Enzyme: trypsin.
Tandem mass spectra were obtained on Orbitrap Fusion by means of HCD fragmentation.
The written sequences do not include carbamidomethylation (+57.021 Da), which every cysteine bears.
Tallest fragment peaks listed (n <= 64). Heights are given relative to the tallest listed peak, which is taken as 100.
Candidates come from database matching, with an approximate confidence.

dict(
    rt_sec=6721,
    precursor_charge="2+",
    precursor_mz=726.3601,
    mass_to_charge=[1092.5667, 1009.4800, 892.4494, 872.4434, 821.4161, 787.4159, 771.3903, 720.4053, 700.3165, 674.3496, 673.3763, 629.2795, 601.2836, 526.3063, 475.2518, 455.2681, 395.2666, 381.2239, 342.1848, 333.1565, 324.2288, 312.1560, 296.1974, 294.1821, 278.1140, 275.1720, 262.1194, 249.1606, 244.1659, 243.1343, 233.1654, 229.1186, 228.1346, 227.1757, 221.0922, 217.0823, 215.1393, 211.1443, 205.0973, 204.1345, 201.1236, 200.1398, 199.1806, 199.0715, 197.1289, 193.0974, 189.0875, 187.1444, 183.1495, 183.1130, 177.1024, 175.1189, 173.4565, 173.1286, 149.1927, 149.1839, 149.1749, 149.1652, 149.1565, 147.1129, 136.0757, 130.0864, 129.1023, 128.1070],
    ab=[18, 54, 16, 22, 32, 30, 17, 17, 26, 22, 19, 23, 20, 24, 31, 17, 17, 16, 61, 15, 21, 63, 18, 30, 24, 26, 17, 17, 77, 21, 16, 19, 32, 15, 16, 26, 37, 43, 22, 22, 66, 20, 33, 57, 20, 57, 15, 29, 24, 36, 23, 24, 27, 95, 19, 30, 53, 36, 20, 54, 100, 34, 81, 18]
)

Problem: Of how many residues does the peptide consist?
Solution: It contains 14 residues.

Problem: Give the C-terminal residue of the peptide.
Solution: It is lysine (K).

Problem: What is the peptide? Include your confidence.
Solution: ESLIGMFAQAEAGK (prob. 90%)

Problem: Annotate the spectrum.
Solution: 147.1129 (y1); 204.1345 (y2); 275.1720 (y3); 475.2518 (y5); 674.3496 (y7); 821.4161 (y8); 1009.4800 (y10); 217.0823 (b2); 129.1023 (y1-H2O); 130.0864 (y1-NH3); 199.0715 (b2-H2O); 312.1560 (b3-H2O); 189.0875 (a2)

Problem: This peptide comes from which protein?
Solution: Outer membrane autotransporter barrel domain protein (HMPREF0397_0489, D5RBA4), residues 2051 to 2064.

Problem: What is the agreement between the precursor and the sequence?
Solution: From the calculated m/z, 726.3636, an error of -4.8 ppm follows.